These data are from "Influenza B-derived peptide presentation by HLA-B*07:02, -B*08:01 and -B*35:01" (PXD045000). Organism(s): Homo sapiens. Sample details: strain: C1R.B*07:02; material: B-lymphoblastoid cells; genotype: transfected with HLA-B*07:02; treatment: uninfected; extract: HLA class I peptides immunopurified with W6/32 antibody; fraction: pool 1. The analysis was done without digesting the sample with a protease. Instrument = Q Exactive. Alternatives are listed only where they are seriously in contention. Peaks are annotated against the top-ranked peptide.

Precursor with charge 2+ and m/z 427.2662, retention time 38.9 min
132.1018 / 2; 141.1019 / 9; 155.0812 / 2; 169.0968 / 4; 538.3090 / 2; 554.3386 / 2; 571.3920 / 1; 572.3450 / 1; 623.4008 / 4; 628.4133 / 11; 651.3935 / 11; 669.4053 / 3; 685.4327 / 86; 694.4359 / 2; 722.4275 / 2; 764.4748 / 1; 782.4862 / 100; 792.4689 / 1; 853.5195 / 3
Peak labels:
782.4862 → y(8)+
685.4327 → y(7)+
628.4133 → y(6)+
141.1019 → a(2)+
169.0968 → b(2)+
853.5195 → prec+
155.0812 → internal-PG
722.4275 → b(8)+
694.4359 → a(8)+
538.3090 → internal-PGGGRL
132.1018 → y(1)+
571.3920 → y(5)+
Call: APGGGRLLL
Certainty: probable, 90%
Also possible: APGVRLQL (unlikely, 5%)
The fragments do not clearly separate these candidates.
PTMs: none
Monoisotopic mass: 852.5181 Da
Mass error: -0.3 ppm
Backbone bonds with an ion: 5 of 8
Protein match: Integrator complex subunit 3 (INTS3, Q68E01)
Neutral mass: 852.518 Da